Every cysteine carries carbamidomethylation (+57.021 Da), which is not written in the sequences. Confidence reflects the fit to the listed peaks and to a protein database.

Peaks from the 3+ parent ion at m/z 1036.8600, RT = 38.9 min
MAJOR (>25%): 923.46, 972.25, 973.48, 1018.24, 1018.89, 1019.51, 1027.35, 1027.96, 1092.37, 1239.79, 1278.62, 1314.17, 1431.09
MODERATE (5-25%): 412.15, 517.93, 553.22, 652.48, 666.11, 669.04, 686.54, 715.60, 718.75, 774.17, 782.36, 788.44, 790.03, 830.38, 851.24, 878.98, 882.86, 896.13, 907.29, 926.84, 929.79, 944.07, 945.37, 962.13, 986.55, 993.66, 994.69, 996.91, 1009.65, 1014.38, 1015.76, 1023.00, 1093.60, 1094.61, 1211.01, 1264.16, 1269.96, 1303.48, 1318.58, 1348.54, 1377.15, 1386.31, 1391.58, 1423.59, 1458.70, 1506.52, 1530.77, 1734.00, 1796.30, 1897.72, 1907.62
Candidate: AAFVIEDETDKVLVNQNGEEALGIASM(ox)TK (prob. 90%)
PTMs: oxidation on M27 | Formula: C133H218N34O49S | Calculated mass: 3107.5333 Da | Precursor error: +8.0 ppm | Backbone bonds with an ion: 13 of 28 | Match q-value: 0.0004 | Neutral mass: 3107.558 Da
Identified fragments: {"553.22": "y5", "666.11": "y6", "907.29": "y9", "669.04": "y13^2", "790.03": "y15^2", "896.13": "y17^2", "945.37": "y18^2", "1009.65": "y19^2", "1239.79": "y23^2", "1318.58": "b12", "1530.77": "b14", "944.07": "b17^2", "972.25": "b18^2", "1278.62": "b24^2", "1314.17": "b25^2", "1431.09": "b27^2", "1019.51": "y10-NH3", "1027.96": "b19-H2O^2"}

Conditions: Taxonomy: Trichococcus patagoniensis. Cells lysed by French press; 40 µg protein run briefly on SDS gel, Coomassie stained, reduced and carbamidomethylated, cut into 4 slices, in-gel trypsin digestion; nanoLC–LTQ-Orbitrap XL MS/MS. Sample conditions: strain: DSM 18806T; material: cells; treatment: growth at 0 °C; extract: French press lysate, in-gel tryptic digest; fraction: gel slice b. Digest: trypsin. Precursor fragmentation: CID. Fragment m/z values are accurate only to about 0.5.